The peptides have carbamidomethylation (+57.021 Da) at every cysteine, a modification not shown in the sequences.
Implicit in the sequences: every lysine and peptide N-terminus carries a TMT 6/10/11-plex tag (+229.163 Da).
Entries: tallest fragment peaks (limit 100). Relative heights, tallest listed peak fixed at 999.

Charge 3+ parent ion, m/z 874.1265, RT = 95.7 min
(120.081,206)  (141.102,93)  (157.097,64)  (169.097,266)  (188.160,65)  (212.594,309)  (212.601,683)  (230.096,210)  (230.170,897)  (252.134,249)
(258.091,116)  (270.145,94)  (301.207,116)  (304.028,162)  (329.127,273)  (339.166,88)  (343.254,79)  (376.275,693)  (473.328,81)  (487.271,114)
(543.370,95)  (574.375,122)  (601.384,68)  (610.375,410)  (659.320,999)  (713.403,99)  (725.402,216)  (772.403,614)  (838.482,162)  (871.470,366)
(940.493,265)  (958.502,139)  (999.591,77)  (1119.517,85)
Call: AADGDLVSPATQPCAVLDSFK, probability 0.99
Modifications: only the fixed ones | Formula: C109[13C]8H188N26[15N]2O37S | Calculated monoisotopic mass: 2619.3620 Da | Share of listed intensity explained: 76% | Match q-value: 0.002 | Observed mass: 2619.358 Da | Residues whose order the peaks leave open: A2-D3, G4-D5, P9-V16, S19-F20
Annotation:
m/z 376.28: y1
m/z 610.38: y3
m/z 725.40: y4
m/z 838.48: y5
m/z 301.21: b1
m/z 487.27: b3
m/z 659.32: b5
m/z 772.40: b6
m/z 871.47: b7
m/z 958.50: b8
m/z 940.49: b8-H2O
m/z 141.10: int(PA-CO)
m/z 169.10: int(PA)
m/z 230.10: int(PC-CO)
m/z 252.13: int(PAT-H2O)
m/z 258.09: int(PC)
m/z 270.15: int(PAT)
m/z 329.13: int(PCA)
m/z 120.08: imm F
m/z 230.17: whole tag

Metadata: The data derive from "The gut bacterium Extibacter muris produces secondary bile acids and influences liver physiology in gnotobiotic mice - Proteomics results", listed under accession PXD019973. The origin of the sample is Mus musculus. Conditions of this sample: material: liver. Digestion was done with trypsin. Recorded on Q Exactive HF.